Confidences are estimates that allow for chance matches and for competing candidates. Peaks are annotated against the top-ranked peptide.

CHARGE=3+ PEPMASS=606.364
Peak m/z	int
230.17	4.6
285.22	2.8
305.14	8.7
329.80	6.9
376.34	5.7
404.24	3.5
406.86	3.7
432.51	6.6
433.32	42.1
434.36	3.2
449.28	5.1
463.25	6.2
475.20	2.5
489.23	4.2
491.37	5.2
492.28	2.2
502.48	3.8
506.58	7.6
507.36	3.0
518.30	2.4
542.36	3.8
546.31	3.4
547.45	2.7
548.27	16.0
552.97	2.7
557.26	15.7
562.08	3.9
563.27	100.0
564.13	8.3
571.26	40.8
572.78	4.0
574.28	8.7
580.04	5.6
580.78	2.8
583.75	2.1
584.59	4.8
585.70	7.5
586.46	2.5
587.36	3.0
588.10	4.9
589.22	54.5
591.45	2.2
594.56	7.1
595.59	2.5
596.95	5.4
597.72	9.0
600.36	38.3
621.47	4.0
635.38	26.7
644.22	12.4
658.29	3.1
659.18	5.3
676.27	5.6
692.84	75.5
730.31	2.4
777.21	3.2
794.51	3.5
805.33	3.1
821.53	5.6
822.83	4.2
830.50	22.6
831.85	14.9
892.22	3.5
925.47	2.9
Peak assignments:
  376.34 y1
  433.32 y2
  548.27 y3
  676.27 y4
  805.33 y5
  587.36 b1
  571.26 b7 2+
  635.38 b8 2+
  692.84 b9 2+
  600.36 prec-H2O 3+
  434.36 y2 M+1
Call: [TMT6plex]-K[TMT6plex]APGLSEQN[Deamidated]GK[TMT6plex]
Probability correct: 0.99
Could also be: none
PTMs: a TMT 6/10/11-plex tag on the N-terminus, a TMT 6/10/11-plex tag on K1, deamidation on N9 and a TMT 6/10/11-plex tag on K11 | Formula: C71[13C]12H140N17[15N]3O24 | Theoretical neutral mass: 1816.0663 Da | Bond coverage: 6 of 10 | Protein match: Regulating synaptic membrane exocytosis protein 1 (Rims1, Q99NE5) | Protein positions: 295-305 | Protein's organism: Mus musculus

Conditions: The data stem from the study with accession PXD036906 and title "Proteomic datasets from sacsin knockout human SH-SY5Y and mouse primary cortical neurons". Species sampled: Mus musculus. Proteins were subjected to digestion with trypsin. Fragmentation: CID. Fragment m/z values are accurate only to about 0.5.